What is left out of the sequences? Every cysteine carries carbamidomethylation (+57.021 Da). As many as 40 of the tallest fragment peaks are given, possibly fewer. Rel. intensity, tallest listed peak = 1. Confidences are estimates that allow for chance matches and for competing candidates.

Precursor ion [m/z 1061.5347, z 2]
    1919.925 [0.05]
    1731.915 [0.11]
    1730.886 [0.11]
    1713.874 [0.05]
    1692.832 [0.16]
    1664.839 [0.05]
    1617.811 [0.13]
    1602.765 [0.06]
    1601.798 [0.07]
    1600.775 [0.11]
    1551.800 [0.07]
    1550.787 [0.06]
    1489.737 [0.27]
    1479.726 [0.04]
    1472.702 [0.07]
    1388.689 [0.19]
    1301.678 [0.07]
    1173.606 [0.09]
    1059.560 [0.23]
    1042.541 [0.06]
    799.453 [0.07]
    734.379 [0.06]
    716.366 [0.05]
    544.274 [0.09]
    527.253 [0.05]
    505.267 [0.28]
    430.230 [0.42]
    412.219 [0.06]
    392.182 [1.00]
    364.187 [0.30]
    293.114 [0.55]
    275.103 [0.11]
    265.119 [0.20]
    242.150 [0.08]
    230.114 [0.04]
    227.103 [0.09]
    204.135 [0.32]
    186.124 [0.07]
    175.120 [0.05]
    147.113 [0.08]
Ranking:
  [+27.9949]-TYVLQTSQNPYRVNPEGK (0.90)
Modified residues: formylation on the N-terminus | Elemental formula: C93H144N26O31 | Precursor error: +2.7 ppm | Explained intensity: 91% | Backbone bonds with an ion: 13 of 17 | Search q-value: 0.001 | From protein: Putative monohem cytochrome c (NITMOv2_3641, A0A0K2GGE8) | Organism: Nitrospira moscoviensis | Order taken from the database: T1-Y2, S7-Q8, P10-Y11, P15-E16
Fragment assignments: y1 at 147.113, y2 at 204.135, y4 at 430.230, y5 at 544.274, y7 at 799.453, y9 at 1059.560, y10 at 1173.606, y12 at 1388.689, y13 at 1489.737, y14 at 1617.811, y15 at 1730.886, b2 at 293.114, b3 at 392.182, b4 at 505.267, b6 at 734.379, b12 at 1479.726, b14 at 1692.832, y2-H2O at 186.124, y4-H2O at 412.219, y5-NH3 at 527.253, y9-NH3 at 1042.541, y13-NH3 at 1472.702, y14-NH3 at 1600.775, y15-NH3 at 1713.874, b2-H2O at 275.103, b6-H2O at 716.366, a2 at 265.119, a3 at 364.187, a14 at 1664.839, int(PE) at 227.103, int(QT) at 230.114, int(LQ) at 242.150

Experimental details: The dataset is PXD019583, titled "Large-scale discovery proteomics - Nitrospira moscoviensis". Organism: Nitrospira moscoviensis. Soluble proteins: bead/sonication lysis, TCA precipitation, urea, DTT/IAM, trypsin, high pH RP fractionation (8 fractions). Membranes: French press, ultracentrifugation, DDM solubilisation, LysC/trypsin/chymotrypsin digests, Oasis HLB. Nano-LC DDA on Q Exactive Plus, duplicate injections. Recorded for this sample: strain: M-1; genome: NZ_CP011801.1; material: cells; medium: NOB mineral salts medium with nitrite; setting: membrane bioreactor, steady state; extract: membrane protein fraction (DDM solubilised). Proteins were proteolysed with trypsin.